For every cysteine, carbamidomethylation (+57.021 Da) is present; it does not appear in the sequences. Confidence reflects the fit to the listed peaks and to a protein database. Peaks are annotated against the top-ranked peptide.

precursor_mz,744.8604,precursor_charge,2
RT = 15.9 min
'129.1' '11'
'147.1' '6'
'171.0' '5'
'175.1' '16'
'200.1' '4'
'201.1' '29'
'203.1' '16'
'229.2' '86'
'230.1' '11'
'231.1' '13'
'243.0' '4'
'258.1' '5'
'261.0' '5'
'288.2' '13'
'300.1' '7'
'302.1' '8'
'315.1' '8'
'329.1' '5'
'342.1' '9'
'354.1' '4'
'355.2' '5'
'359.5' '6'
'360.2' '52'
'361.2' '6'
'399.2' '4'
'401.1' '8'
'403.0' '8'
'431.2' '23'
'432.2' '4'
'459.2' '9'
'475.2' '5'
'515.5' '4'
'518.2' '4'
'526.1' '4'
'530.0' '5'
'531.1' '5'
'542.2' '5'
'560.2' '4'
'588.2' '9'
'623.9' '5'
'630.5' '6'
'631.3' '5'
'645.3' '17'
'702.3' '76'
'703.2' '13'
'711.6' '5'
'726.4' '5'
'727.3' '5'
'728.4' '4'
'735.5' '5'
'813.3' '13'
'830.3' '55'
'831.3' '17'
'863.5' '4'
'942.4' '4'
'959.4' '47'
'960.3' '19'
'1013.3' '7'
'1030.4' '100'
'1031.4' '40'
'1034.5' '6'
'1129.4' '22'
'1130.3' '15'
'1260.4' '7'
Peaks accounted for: 175.1 [y1], 288.2 [y2], 531.1 [y4], 588.2 [y5], 645.3 [y6], 702.3 [y7], 830.3 [y8], 959.4 [y9], 1030.4 [y10], 1129.4 [y11], 1260.4 [y12], 229.2 [b2], 360.2 [b3], 459.2 [b4], 399.2 [y3-H2O], 813.3 [y8-NH3], 942.4 [y9-NH3], 1013.3 [y10-NH3], 342.1 [b3-H2O], 201.1 [a2], 431.2 [a4], 361.2 [b3 isotope], 703.2 [y7 isotope], 831.3 [y8 isotope], 960.3 [y9 isotope], 1031.4 [y10 isotope], 1130.3 [y11 isotope]
Possible peptides:
1) VEMVAEQGGGNEIR [99%]
Modifications: none | Monoisotopic mass: 1487.7038 Da | Precursor mass error: +1.6 ppm | Cleavages seen: 11 of 13 | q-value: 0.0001 | Protein: LD25151p (Zif, Q9VI24)

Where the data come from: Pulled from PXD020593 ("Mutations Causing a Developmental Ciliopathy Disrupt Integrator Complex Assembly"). The study's record names Drosophila melanogaster and Homo sapiens. Conditions of this sample: strain: S2. Enzyme: trypsin. Run on Orbitrap Fusion. Low-resolution MS/MS; allow 0.5 m/z on fragment masses.